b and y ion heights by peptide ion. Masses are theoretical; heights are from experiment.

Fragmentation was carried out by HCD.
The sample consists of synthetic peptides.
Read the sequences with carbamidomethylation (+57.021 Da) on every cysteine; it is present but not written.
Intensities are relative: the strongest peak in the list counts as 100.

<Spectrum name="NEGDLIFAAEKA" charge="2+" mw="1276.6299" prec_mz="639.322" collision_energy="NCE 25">
<mz>218.1499 244.0928 301.1143 347.1925 416.1412 418.2296 431.7553 489.2667 489.2687 529.2253 582.3008 594.7984 636.3351 642.3093 749.4192 789.3777 860.4149 862.5033 931.4520 977.5302 1034.5516 1060.4945 1163.5942</mz>
<abundance>19.18 77.44 8.89 12.67 29.27 21.69 0.81 28.66 28.66 16.52 3.60 2.80 78.03 13.09 40.94 3.78 2.50 20.78 2.52 15.12 100.00 3.88 5.85</abundance>
<ann>"y(2)" "b(2)" "b(3)" "y(3)" "b(4)" "y(4)" "y(8) 2+" "y(5)" "y(9) 2+" "b(5)" "y(11) 2+" "b(11) 2+" "y(6)" "b(6)" "y(7)" "b(7)" "b(8)" "y(8)" "b(9)" "y(9)" "y(10)" "b(10)" "y(11)"</ann>
</Spectrum>

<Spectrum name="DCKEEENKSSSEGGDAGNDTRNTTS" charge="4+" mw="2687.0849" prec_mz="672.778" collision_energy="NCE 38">
<mz>106.0499 207.0975 276.0649 404.1598 533.2025 560.7324 578.2892 662.2450 679.3369 712.2857 741.3086 769.3072 791.2876 794.3639 826.8207 905.3306 908.4068 965.4283</mz>
<abundance>60.06 25.66 48.97 15.92 28.52 13.28 16.65 25.12 62.11 15.03 17.71 35.23 19.24 38.48 100.00 16.24 30.00 24.46</abundance>
<ann>"y(1)" "y(2)" "b(2)" "b(3)" "b(4)" "b(9) 2+" "y(5)" "b(5)" "y(6)" "b(12) 2+" "y(15) 2+" "b(14) 2+" "b(6)" "y(7)" "b(15) 2+" "b(7)" "y(8)" "y(9)"</ann>
</Spectrum>

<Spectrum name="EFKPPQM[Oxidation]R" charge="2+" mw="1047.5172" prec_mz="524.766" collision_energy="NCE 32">
<mz>175.1190 274.1365 277.1183 322.6629 386.7104 405.2133 450.2129 460.2446 502.2660 547.2657 644.3185 772.4134</mz>
<abundance>4.08 1.14 2.13 25.71 13.56 1.38 1.04 2.15 2.49 13.77 100.00 5.62</abundance>
<ann>"y(1)" "y(4) 2+" "b(2)" "y(5) 2+" "y(6) 2+" "b(3)" "y(3)" "y(7) 2+" "b(4)" "y(4)" "y(5)" "y(6)"</ann>
</Spectrum>